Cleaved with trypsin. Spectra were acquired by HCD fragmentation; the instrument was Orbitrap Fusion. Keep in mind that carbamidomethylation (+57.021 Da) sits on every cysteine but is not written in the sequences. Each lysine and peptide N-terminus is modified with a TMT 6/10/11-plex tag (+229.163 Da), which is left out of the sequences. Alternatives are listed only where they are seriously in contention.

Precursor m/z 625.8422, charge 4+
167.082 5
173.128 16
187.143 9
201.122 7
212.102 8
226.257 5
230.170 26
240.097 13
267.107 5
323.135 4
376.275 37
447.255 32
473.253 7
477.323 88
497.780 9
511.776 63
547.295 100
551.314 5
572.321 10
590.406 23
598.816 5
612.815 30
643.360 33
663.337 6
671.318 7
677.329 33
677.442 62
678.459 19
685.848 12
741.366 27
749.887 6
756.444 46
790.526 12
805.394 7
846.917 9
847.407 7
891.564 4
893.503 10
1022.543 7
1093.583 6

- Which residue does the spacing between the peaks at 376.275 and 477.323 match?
  Taking the difference yields 101.048, in agreement with threonine (T), residue mass 101.048.

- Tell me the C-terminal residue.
  That is lysine (K).

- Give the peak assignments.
    376.28 y1 +K
  477.32 y2 +T
  590.41 y3 +I
  677.44 y4 +S
  790.53 y5 +I
  891.56 y6 +T
  473.25 b2 +DQ
  572.32 b3 +V
  643.36 b4 +A
  756.44 b5 +I
  893.50 b6 +H
  447.26 b6 2+
  1022.54 b7 +E
  511.78 b7 2+
  1093.58 b8 +A
  547.30 b8 2+
  612.82 b9 2+ +M
  677.33 b10 2+ +E
  741.37 b11 2+ +Q
  805.39 b12 2+ +Q
  846.92 b13-H2O 2+
  847.41 b13-NH3 2+
  173.13 IS-CO internal
  201.12 IS internal
  267.11 HE internal
  230.17 whole tag

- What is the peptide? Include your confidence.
  DQVAIHEAMEQQTISITK
Certainty: 99%